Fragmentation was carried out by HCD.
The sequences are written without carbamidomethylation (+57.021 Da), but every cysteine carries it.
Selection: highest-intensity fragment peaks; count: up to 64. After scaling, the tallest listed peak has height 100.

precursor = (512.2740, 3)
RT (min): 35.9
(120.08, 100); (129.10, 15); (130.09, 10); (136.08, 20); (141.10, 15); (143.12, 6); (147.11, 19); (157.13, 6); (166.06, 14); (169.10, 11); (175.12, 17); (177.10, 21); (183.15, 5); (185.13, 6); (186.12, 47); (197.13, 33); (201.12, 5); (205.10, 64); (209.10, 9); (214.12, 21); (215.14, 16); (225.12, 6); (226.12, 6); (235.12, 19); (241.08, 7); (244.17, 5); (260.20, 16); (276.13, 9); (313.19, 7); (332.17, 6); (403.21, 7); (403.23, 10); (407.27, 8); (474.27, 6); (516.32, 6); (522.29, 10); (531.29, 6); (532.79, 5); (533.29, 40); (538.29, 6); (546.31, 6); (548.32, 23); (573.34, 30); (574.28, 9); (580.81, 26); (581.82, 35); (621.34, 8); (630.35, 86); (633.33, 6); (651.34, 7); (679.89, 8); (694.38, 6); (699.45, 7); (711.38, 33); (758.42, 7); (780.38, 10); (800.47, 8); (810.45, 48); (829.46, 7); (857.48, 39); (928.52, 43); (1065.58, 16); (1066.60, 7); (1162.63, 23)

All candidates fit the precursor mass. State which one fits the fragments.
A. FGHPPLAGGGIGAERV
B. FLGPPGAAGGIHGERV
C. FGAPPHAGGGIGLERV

Answer: C (FGAPPHAGGGIGLERV).

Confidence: 0.99
Matched peaks: 120.08: immonium F; 141.10: int. AP-28; 169.10: int. AP; 177.10: a_2; 205.10: b_2; 209.10: int. HA; 226.12: int. GAP; 235.12: int. PH; 276.13: b_3; 332.17: int. PPH; 403.21: int. APPH; 403.23: y_3; 516.32: y_4; 533.29: y_11^2; 573.34: y_5; 581.82: y_12^2; 621.34: y_13-18^2; 630.35: y_13^2; 694.38: y_15^2; 800.47: y_8; 857.48: y_9; 928.52: y_10; 1065.58: y_11; 1162.63: y_12